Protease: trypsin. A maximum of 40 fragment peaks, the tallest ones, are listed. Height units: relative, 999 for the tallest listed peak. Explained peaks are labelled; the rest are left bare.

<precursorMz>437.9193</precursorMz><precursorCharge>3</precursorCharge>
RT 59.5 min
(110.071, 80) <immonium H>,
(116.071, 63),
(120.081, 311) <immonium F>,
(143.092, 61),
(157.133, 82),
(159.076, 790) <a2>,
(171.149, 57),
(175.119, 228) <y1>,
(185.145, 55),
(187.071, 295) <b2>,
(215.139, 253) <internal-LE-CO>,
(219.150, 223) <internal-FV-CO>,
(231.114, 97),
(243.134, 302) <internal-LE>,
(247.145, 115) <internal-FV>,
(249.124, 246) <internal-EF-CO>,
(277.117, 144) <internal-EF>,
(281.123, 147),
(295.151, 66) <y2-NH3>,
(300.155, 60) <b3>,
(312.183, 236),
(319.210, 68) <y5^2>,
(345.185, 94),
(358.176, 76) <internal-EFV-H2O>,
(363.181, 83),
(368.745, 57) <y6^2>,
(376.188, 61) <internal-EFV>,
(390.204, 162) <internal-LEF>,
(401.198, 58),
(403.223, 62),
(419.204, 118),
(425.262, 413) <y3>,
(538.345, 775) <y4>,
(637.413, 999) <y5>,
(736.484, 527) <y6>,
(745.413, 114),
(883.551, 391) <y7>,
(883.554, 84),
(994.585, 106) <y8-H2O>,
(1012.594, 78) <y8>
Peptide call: DALEFVVLLHR [0.99]
Modified residues: none | Formula: C61H98N16O16 | Calculated monoisotopic mass: 1310.7347 Da | Precursor error: +1.1 ppm | Bonds covered: 8 of 10 | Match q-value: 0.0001 | Measured neutral mass: 1310.736 Da